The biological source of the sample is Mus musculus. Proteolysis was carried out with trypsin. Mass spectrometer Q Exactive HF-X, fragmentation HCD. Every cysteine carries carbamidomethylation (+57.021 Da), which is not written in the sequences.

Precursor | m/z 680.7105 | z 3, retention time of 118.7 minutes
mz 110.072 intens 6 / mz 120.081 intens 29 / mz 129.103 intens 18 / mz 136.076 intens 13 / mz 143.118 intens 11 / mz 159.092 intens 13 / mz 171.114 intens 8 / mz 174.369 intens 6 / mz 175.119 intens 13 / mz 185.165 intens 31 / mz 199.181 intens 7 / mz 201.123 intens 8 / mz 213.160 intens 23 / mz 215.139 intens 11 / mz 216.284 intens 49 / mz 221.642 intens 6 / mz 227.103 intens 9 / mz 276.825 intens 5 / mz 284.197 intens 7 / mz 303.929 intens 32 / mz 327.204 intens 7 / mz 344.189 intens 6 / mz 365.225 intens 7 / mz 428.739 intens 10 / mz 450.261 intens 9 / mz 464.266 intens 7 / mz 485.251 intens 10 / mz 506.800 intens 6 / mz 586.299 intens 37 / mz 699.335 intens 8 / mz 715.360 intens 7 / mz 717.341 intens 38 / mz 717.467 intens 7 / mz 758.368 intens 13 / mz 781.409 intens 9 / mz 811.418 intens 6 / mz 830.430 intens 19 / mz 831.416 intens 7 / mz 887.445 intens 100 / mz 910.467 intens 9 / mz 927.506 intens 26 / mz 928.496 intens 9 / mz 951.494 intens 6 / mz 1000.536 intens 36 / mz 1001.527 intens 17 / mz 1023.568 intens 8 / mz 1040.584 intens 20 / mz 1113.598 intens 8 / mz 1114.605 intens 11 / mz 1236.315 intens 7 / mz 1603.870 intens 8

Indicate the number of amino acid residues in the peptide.
Length: 17 residues.

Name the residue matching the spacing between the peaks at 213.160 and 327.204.
Gap 114.044: asparagine (N), residue mass 114.043.

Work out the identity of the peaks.
F immonium at 120.08, Y immonium at 136.08, internal IG-CO at 143.12, W immonium at 159.09, internal IG at 171.11, y1 at 175.12, a2 at 185.17, b2 at 213.16, internal LIG at 284.20, b3 at 327.20, b7^2 at 428.74, y3 at 485.25, y4 at 586.30, y5-H2O at 699.34, y5 at 717.34, y6 at 830.43, y7 at 887.45, b8 at 927.51, y8 at 1000.54, b9-NH3 at 1023.57, b9 at 1040.58

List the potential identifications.
IVNKWNTALIGLMTYFR, confident

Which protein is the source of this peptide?
Pre-mRNA-processing-splicing factor 8 (Prpf8, Q99PV0), residues 1259 to 1275.